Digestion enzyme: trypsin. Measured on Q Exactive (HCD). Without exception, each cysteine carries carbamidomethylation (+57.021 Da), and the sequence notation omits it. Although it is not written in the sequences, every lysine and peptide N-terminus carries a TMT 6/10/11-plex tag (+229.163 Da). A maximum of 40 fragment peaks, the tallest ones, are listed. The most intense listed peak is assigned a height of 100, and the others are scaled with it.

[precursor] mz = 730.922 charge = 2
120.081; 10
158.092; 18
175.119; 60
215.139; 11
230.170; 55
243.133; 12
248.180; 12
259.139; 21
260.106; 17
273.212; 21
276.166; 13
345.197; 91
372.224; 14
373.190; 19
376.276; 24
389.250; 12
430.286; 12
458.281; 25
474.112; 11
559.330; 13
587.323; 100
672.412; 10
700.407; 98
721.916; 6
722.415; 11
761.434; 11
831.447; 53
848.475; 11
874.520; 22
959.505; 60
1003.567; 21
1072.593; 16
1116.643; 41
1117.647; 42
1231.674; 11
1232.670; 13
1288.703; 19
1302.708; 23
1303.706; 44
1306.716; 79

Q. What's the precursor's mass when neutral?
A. It is 1459.829 Da, since (m/z − 1.00728) × 2 gives that value.

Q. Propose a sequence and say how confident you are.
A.
  DLEIMQILTR	almost certain, 99%

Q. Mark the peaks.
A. b3 587.323 | b4 700.407 | b1 345.197 | y1 175.119 | b6 959.505 | whole tag 230.170 | b5 831.447 | y9 iso1 1117.647 | y9 1116.643 | b2 458.281 | y7 874.520 | y2-NH3 259.139 | y8 1003.567 | int IMQ 373.190 | y1-NH3 158.092 | int MQ 260.106 | b7 1072.593 | y3-NH3 372.224 | y2 276.166 | a3 559.330 | y3 389.250 | int LE 243.133 | a2 430.286 | int LT 215.139 | y6 761.434 | a4 672.412 | parent-H2O²⁺ 721.916

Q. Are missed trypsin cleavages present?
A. Zero.

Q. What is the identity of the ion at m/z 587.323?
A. The ion observed at m/z 587.323 is b3. It represents the first 3 residues (DLE), charge 1+.

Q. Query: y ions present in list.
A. y1, y2, y3, y6, y7, y8 and y9.

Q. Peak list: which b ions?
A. b1, b2, b3, b4, b5, b6 and b7.